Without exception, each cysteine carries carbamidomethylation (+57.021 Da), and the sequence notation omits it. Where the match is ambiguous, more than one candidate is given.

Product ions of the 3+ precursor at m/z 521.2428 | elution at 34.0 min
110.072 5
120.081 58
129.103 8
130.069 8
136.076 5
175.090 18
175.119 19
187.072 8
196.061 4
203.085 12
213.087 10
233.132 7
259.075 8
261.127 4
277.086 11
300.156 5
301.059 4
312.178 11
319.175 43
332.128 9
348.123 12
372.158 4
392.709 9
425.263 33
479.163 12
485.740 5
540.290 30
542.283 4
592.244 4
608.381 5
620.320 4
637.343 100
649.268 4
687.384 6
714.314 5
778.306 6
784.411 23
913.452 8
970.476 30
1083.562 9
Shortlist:
1. MAEM(+15.99)IGEFPDLHR, 0.75
2. M(+15.99)AEMIGEFPDLHR, 0.20
Protein's organism: Homo sapiens
Precursor neutral mass: 1560.707 Da
Identified fragments (best match): 175.119 y(1); 312.178 y(2); 425.263 y(3); 540.290 y(4); 637.343 y(5); 319.175 y(5)^2; 784.411 y(6); 392.709 y(6)^2; 913.452 y(7); 970.476 y(8); 485.740 y(8)^2; 1083.562 y(9); 542.283 y(9)^2; 203.085 b(2); 332.128 b(3); 479.163 b(4); 592.244 b(5); 649.268 b(6); 778.306 b(7); 620.320 y(5)-NH3; 714.314 b(7)-CH4SO; 175.090 a(2); 187.072 internal-GE; 213.087 internal-PD; 233.132 internal-M(+15.99)I-CO; 259.075 internal-EM(+15.99)-H2O; 261.127 internal-M(+15.99)I; 277.086 internal-EM(+15.99); 300.156 internal-IGE; 348.123 internal-AEM(+15.99); 110.072 imm(H); 120.081 imm(F)

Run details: This one is from Homo sapiens. Fragmentation used: HCD.